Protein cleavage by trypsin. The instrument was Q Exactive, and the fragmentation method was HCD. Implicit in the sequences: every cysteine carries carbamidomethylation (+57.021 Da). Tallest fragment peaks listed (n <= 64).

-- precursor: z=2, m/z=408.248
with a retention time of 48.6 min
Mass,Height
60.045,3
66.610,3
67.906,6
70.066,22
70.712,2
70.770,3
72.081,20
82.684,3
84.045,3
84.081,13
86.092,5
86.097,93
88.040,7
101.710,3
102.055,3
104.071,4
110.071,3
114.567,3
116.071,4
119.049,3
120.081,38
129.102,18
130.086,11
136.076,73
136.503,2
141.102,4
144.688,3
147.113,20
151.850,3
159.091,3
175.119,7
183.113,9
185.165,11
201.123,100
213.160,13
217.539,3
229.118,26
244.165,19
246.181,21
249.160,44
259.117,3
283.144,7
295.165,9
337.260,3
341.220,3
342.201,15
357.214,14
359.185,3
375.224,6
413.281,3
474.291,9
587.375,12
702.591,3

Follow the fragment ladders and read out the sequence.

For precursor m/z 408.248 and charge 2+: neutral mass 814.481 Da.

Series: y; read from: C-terminus; start: water plus a proton (19.018):
y1 147.113: +128.095 = K
y2 246.181: +99.068 = V
y3 375.224: +129.043 = E
y4 474.291: +99.067 = V
y5 587.375: +113.084 = L/I
Gap from the last y ion to MH+: 228.11 = a mass that would fit D + L/I, or E + V

b ions read from the N-terminal end; the starting point is a proton (1.007):
b2 229.118: +228.111 = a mass that would fit D + L/I, or E + V, or M + P
b3 342.201: +113.083 = L/I

These singly charged ions give only part of the sequence: [gap 228.111]LVEVK. Read L as L or I.

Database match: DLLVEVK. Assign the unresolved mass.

228.111 = DL (calculated 228.111)
Total: 814.480 Da calculated, 814.481 Da from the precursor.

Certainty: fairly confident, 95%
Assigned peaks:
a2	201.123
imm L/I	86.097
b2	229.118
y2	246.181
imm V	72.081
y1	147.113
y1-H2O	129.102
b3	342.201
y3-H2O	357.214
int LV	213.160
imm K-NH3	84.081
y5	587.375
y1-NH3	130.086
int LV-CO	185.165
y4	474.291
a1	88.040
y3	375.224
imm E	102.055
imm E-H2O	84.045